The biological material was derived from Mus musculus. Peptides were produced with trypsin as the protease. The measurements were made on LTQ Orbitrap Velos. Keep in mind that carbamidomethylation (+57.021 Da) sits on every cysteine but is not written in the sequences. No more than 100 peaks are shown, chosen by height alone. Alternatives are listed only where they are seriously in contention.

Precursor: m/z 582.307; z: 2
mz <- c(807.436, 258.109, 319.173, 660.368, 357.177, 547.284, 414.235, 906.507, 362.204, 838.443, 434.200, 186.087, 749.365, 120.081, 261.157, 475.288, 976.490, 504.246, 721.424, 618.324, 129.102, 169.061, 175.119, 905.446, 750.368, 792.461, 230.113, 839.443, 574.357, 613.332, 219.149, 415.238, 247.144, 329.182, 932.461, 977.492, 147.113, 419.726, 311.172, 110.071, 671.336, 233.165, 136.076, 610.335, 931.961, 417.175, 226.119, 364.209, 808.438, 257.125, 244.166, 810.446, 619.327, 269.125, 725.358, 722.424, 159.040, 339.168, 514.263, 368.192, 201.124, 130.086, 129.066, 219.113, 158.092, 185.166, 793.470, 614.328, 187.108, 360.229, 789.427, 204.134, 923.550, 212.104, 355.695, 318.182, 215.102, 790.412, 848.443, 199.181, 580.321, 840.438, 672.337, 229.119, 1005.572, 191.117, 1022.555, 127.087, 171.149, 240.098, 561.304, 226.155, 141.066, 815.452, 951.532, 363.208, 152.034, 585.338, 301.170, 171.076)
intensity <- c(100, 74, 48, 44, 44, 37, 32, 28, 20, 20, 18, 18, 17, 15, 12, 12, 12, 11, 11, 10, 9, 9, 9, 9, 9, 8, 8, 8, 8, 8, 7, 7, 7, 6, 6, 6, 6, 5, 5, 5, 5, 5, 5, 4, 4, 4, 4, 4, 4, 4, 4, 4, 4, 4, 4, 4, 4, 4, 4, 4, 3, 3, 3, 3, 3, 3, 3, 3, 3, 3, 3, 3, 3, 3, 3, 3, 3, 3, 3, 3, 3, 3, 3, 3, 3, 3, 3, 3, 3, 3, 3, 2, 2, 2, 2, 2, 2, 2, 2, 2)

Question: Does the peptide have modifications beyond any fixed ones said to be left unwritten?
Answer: Yes (carbamylation on the N-terminus).

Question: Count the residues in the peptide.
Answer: It contains 10 residues.

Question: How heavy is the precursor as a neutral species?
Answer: Take the m/z, subtract 1.00728, multiply what remains by 2, and you get 1162.599 Da.

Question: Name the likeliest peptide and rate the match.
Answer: [Carbamyl]-DVVFLIDGSR
Estimated confidence: 85%

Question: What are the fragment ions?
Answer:
175.119  y1
319.173  y3
434.200  y4
547.284  y5
660.368  y6
807.436  y7
906.507  y8
1005.572  y9
159.040  b1
258.109  b2
357.177  b3
504.246  b4
158.092  y1-NH3
417.175  y4-NH3
789.427  y7-H2O
790.412  y7-NH3
240.098  b2-H2O
339.168  b3-H2O
230.113  a2
329.182  a3
201.124  int. ID-CO
219.149  int. VF-CO
229.119  int. ID
247.144  int. VF
360.229  int. VFL
120.081  F immonium
808.438  y7+i

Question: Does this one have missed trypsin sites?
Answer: Zero missed sites.

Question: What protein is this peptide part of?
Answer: Collagen alpha-3(VI) chain (Col6a3, E9PWQ3), residues 1230 to 1239.

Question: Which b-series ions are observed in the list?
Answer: b1, b2, b3 and b4.